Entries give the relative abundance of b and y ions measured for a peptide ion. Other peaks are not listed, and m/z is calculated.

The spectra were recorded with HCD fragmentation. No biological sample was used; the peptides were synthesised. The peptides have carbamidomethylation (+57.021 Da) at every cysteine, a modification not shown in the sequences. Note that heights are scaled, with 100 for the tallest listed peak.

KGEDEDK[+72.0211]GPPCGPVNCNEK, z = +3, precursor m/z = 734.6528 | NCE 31
#1 147.113(14) y1
#2 186.124(2) b2
#3 276.155(5) y2
#4 315.166(8) b3
#5 390.198(3) y3
#6 430.193(9) b4
#7 430.700(1) y7++
#8 437.693(5) b7++
#9 459.211(20) y8++
#10 466.204(16) b8++
#11 514.730(36) b9++
#12 559.236(13) b5
#13 563.257(7) b10++
#14 664.272(4) y5
#15 671.783(3) b12++
#16 674.263(20) b6
#17 763.340(1) y6
#18 769.843(1) b14++
#19 822.361(1) y14++
#20 874.379(17) b7
#21 917.415(33) y8
#22 931.400(100) b8
#23 944.396(4) y16++
#24 1028.453(9) b9
#25 1342.558(6) b12

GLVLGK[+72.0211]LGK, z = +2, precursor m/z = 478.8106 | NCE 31
#1 147.113(5) y1
#2 171.113(62) b2
#3 204.134(16) y2
#4 270.181(47) b3
#5 287.682(1) y5++
#6 317.218(26) y3
#7 344.224(4) y6++
#8 383.265(3) b4
#9 393.758(4) y7++
#10 440.287(1) b5
#11 450.300(1) y8++
#12 517.334(8) y4
#13 574.356(100) y5
#14 640.403(1) b6
#15 687.440(98) y6
#16 753.487(1) b7
#17 786.508(42) y7
#18 810.508(1) b8

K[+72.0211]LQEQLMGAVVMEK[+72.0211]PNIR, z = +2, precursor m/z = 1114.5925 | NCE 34
#1 175.119(69) y1
#2 288.203(8) y2
#3 314.207(33) b2
#4 442.266(18) b3
#5 499.299(29) y4
#6 571.309(7) b4
#7 699.415(25) y5
#8 829.442(7) y14++
#9 959.498(18) y7
#10 1058.566(100) y8
#11 1157.635(16) y9
#12 1228.672(7) y10
#13 1285.693(48) y11
#14 1416.734(47) y12
#15 1529.818(17) y13
#16 1657.876(9) y14

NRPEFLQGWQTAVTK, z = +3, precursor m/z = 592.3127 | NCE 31
#1 147.113(45) y1
#2 248.160(23) y2
#3 249.127(22) b4++
#4 260.160(1) y5++
#5 271.151(31) b2
#6 322.661(1) b5++
#7 324.190(4) y6++
#8 347.229(16) y3
#9 379.203(10) b6++
#10 443.233(1) b7++
#11 497.247(48) b4
#12 509.769(13) y9++
#13 519.314(20) y5
#14 566.311(11) y10++
#15 644.315(100) b5
#16 647.372(49) y6
#17 679.336(2) b11++
#18 757.399(43) b6
#19 814.913(4) b14++
#20 833.452(15) y7
#21 885.458(26) b7
#22 890.473(55) y8
#23 942.479(10) b8
#24 1018.532(12) y9
#25 1128.558(2) b9